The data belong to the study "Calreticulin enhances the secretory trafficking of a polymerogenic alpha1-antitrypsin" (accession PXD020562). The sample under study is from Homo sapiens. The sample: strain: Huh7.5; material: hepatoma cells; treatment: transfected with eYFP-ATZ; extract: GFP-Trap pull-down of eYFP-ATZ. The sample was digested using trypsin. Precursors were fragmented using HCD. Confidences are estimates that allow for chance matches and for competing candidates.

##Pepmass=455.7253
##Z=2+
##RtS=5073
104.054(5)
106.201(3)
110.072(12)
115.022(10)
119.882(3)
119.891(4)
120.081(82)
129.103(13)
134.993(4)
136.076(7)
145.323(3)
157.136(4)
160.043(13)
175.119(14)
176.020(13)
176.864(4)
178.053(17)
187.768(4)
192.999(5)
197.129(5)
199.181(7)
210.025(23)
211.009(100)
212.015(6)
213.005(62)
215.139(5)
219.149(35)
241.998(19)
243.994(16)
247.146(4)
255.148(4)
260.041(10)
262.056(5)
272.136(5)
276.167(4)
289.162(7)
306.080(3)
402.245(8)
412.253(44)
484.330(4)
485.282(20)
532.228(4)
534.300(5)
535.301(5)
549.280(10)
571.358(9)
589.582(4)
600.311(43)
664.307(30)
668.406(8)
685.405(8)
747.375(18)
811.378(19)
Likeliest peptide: VFDM(+15.99)LNR
P(correct): 99%
Error: -2.0 ppm | Cleavages seen: 6 of 6 | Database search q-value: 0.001 | Residues the ladder does not order: none
Annotation:
- 104.054: imm M
- 120.081: imm F
- 175.119: y1
- 219.149: a2
- 247.146: b2
- 272.136: y2-NH3
- 289.162: y2
- 402.245: y3
- 485.282: y4-CH4SO
- 549.280: y4
- 600.311: y5-CH4SO
- 664.307: y5
- 747.375: y6-CH4SO
- 811.378: y6